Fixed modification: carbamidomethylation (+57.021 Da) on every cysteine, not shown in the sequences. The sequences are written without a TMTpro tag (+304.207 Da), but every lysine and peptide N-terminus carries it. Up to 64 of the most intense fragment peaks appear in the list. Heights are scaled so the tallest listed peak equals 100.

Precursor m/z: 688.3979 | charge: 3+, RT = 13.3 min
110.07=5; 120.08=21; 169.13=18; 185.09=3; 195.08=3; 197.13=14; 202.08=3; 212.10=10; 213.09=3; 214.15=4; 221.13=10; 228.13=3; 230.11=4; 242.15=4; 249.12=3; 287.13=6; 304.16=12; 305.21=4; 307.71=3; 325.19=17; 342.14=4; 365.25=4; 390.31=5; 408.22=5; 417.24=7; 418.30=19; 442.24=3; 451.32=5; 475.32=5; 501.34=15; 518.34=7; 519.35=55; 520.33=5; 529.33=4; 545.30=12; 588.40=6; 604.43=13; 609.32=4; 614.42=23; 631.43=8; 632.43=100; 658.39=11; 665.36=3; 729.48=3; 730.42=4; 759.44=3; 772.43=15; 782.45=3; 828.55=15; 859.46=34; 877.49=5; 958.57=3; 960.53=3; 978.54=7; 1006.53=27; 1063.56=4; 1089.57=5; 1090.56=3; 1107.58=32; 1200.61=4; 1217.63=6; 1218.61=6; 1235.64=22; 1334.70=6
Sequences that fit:
1. ITIPVQTFSNLQIRE, 0.99
Modified residues: only the fixed ones; Error: -1.4 ppm; Source protein: Glial fibrillary acidic protein (GFAP, P14136); Protein positions: 377-391; Peptide ends: one end was not made by the enzyme
Fragment matches: 632.43 [b3], 519.35 [b2], 859.46 [y7], 1107.58 [y9], 1006.53 [y8], 614.42 [b3-H2O], 1235.64 [y10], 120.08 [imm(F)], 418.30 [b1], 169.13 [internal-PV-CO], 325.19 [internal-PVQ], 828.55 [b5], 501.34 [b2-H2O], 772.43 [y6], 197.13 [internal-PV], 604.43 [a3], 304.16 [y2], 545.30 [y4], 658.39 [y5], 221.13 [internal-TF-CO], 212.10 [internal-QT-H2O], 417.24 [y3], 1218.61 [y10-NH3], 1217.63 [y10-H2O], 1334.70 [y11], 287.13 [y2-NH3], 1089.57 [y9-H2O], 390.31 [a1], 230.11 [internal-QT], 609.32 [y10-H2O(2+)], 214.15 [internal-LQ-CO], 242.15 [internal-LQ], 305.21 [cleaved tag], 958.57 [b14(2+)], 249.12 [internal-TF], 228.13 [internal-VQ], 1090.56 [y9-NH3], 202.08 [internal-SN], 729.48 [b4]

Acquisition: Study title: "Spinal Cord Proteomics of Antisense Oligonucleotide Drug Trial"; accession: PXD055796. This one is from Homo sapiens. Recorded for this sample: run type: fraction series; material: spinal cord tissue; extract: high-pH reversed-phase peptide fraction; fraction: 23. Digestion: trypsin. Acquisition: HCD on Orbitrap Astral.